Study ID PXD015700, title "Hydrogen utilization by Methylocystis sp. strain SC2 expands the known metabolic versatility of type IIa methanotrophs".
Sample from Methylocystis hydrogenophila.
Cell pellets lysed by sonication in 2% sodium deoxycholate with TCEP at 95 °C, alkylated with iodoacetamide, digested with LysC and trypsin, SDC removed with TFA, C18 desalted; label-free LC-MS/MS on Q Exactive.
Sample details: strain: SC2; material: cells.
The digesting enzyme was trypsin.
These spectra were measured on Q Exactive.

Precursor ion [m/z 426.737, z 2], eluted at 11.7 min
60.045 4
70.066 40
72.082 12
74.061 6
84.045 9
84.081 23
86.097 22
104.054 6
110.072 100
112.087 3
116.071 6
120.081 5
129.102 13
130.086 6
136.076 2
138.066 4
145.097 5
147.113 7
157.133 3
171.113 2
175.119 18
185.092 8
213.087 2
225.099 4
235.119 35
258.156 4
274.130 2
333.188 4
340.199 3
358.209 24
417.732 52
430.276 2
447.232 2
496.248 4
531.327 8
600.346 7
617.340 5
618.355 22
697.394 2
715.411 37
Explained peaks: 110.072 = immonium H, 417.732 = prec-H2O^2+, 70.066 = immonium P, 715.411 = y7, 235.119 = b2, 358.209 = y7^2+, 86.097 = immonium L/I, 618.355 = y6, 175.119 = y1, 185.092 = internal-PS, 531.327 = y5, 600.346 = y6-H2O, 74.061 = immonium T, 60.045 = immonium S, 112.087 = immonium R-NH3, 430.276 = y4, 697.394 = y7-H2O
Best candidate: HPSTAAIR
Probability: 0.99
Chemical formula: C36H61N13O11 | Calculated monoisotopic mass: 851.4613 Da | Share of listed intensity explained: 74% | Backbone bonds with an ion: 5 of 7 | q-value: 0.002 | Order not shown by the fragments: A5-I7